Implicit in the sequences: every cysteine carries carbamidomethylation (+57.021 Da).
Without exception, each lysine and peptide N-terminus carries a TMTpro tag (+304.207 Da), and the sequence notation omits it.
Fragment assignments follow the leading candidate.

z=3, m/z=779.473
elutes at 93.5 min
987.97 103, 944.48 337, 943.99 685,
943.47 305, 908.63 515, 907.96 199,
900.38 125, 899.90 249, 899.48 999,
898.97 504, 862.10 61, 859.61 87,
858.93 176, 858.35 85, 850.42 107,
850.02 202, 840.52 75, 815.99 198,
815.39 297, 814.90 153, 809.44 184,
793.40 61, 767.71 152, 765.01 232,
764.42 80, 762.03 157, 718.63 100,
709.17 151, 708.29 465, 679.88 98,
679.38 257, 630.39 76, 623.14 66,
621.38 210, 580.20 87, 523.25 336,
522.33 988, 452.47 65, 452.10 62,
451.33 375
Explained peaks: 451.33 (y1), 522.33 (y2), 621.38 (y3), 809.44 (y5), 679.38 (b9²⁺), 764.42 (b11²⁺), 814.90 (b12²⁺), 858.93 (b13²⁺), 907.96 (b14²⁺), 943.99 (b15²⁺), 898.97 (b14-H2O²⁺), 708.29 (y4 or b10²⁺), 523.25 (y2+i)
Leading candidate: RVEEVLEVVGLTSVAK
Est. probability: 0.90
Alternatives: none
Elemental formula: C92[13C]14H184N22[15N]4O31; Theoretical neutral mass: 2335.3972 Da; Explained intensity: 48%; Bonds covered: 6 of 15; Protein: Putative ABC transporter ATP-binding protein (KY5_0647, A0A291Q2E5); Neutral mass: 2335.397 Da; Residues whose order the peaks leave open: R1-V9, G10-L11

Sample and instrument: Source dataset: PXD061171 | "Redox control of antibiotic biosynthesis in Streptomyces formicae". In terms of species, the sample is from Streptomyces formicae. Experimental condition: material: whole-cell biomass; medium: SFM agar; time: 5 days growth. Enzyme: trypsin. Acquired on Orbitrap Eclipse with CID. Fragment tolerance: 0.5 m/z.